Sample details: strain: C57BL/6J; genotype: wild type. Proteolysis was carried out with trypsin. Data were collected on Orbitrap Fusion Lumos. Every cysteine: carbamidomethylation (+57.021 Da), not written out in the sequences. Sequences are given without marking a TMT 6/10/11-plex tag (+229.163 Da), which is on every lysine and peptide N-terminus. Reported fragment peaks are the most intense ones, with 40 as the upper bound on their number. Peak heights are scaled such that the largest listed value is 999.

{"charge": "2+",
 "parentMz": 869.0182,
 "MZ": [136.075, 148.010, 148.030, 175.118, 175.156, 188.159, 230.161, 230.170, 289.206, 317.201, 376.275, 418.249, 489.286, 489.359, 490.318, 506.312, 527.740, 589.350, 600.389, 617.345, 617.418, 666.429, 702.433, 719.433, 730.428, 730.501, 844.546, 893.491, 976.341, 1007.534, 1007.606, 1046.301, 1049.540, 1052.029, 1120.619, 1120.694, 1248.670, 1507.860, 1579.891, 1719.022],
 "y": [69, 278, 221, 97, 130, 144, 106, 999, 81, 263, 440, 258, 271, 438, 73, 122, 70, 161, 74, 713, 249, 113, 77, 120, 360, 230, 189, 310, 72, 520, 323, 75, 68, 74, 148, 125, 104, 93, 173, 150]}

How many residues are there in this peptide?
It has 11 residues.

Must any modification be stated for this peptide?
No modifications to list.

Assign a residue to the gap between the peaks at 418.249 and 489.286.
The gap is 71.037, which matches alanine (A), residue mass 71.037.

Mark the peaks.
376.28 y(1), 489.36 y(2), 617.42 y(3), 730.50 y(4), 844.55 y(5), 1007.61 y(6), 1120.69 y(7), 317.20 b(1), 418.25 b(2), 489.29 b(3), 617.35 b(4), 730.43 b(5), 893.49 b(6), 1007.53 b(7), 1120.62 b(8), 1248.67 b(9), 600.39 y(3)-NH3, 289.21 a(1), 589.35 a(4), 702.43 a(5), 136.08 imm(Y), 230.17 whole tag

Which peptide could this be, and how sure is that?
{"STAQLYNLQLK": 0.99}

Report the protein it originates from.
Pentatricopeptide repeat-containing protein 1, mitochondrial (Ptcd1, Q8C2E4), residues 103 to 113; the same sequence is also encoded elsewhere (other genes: 1).